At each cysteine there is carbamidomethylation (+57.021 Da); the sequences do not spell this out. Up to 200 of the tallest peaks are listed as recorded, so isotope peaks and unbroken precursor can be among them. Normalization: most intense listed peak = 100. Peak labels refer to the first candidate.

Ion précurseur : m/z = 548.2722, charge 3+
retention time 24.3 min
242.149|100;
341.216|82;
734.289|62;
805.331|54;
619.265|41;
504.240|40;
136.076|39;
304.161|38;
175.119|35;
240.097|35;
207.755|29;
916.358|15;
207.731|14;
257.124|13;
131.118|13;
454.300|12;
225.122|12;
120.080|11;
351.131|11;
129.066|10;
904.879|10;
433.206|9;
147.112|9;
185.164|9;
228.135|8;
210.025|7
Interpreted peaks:
y_1	175.119
y_2	304.161
y_3	433.206
y_4	504.240
y_5	619.265
y_6	734.289
y_7	805.331
b_2	242.149
b_3	341.216
b_4	454.300
y_8-NH3	916.358
b_2-NH3	225.122
int(QV)	228.135
int(QQ)	257.124
Best candidate: IQVLQQQADDAEER, probability 99%
Modified residues: none | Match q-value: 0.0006 | Order taken from the database: I1-Q2

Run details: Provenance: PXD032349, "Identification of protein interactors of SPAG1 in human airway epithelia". The sample is from Homo sapiens. Protein digestion was performed with trypsin. Fragment spectra were generated by HCD and measured on Q Exactive HF.